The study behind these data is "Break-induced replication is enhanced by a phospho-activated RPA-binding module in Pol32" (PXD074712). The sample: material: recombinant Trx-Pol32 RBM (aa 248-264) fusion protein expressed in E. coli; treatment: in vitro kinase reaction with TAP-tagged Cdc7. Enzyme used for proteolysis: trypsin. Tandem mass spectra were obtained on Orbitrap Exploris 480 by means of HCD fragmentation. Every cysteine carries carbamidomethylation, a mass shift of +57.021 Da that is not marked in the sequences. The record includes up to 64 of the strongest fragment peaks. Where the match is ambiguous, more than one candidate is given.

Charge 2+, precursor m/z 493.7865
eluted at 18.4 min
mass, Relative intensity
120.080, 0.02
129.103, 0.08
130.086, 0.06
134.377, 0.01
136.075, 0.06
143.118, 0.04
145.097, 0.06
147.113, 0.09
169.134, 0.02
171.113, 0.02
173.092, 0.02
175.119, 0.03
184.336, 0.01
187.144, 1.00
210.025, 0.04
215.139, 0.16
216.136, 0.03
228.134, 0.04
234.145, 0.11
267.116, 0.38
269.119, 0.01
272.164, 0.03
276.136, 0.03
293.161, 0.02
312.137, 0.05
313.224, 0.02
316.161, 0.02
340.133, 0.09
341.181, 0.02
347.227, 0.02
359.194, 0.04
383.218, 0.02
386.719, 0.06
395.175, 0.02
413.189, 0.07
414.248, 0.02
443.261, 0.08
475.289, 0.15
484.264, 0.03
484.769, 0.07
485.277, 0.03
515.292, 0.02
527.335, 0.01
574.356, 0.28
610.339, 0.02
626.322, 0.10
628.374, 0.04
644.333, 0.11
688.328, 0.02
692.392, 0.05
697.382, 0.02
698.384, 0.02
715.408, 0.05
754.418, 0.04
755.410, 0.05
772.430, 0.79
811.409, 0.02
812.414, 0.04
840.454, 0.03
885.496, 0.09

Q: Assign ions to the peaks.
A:
y(1) +K 147.113
y(4) +RPD 515.292
y(6) +SL 715.408
y(7) +G 772.430
y(7)(2+) 386.719
y(8)(2+) +L 443.261
b(2) +TL 215.139
b(3) +G 272.164
b(4) +S 359.194
b(6) +LR 628.374
b(8) +PD 840.454
y(1)-18 129.103
y(1)-17 130.086
y(6)-17 698.384
y(7)-18 754.418
y(7)-17 755.410
b(4)-18 341.181
a(2) 187.144
prec-17(2+) 485.277
int. LG-28 143.118
int. LG 171.113
int. GSLR 414.248

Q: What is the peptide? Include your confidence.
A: TLGSLRPDK
Assignment confidence: 99%

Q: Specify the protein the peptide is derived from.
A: Guanosine-3',5'-bis(diphosphate) 3'-pyrophosphohydrolase (spoT, P0AG25, Escherichia coli), residues 146 to 154.

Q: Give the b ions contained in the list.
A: b2, b3, b4, b6 and b8.